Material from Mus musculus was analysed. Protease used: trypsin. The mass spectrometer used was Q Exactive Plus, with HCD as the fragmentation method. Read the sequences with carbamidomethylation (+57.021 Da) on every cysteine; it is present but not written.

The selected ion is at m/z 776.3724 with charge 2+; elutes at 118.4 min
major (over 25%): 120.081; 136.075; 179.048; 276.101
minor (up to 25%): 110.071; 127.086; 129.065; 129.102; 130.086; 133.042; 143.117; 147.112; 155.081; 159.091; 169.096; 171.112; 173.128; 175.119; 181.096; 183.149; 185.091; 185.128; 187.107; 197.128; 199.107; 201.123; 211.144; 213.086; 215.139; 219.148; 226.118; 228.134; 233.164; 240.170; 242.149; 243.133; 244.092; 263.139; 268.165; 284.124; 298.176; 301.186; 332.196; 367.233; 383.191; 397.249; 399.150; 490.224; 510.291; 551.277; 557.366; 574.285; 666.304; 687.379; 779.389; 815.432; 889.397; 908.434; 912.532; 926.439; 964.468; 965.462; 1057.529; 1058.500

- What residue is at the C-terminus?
  Cysteine [C].

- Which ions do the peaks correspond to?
  y1 = 179.048, y2 = 276.101, b2 = 213.086, b4 = 399.150, b7 = 666.304, b8 = 779.389, b9 = 908.434, b10 = 965.462, a2 = 185.091, internal-PAV = 268.165, internal-PGE = 284.124, internal-PAVLE = 510.291, internal-PGEPAV = 551.277, Imm-C(cam) = 133.042

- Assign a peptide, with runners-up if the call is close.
  DPGEPAVLEGPTLPC (firm)

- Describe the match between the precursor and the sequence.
  The expected m/z is 776.3716, making the error +1.0 ppm.

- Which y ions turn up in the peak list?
  y1 and y2.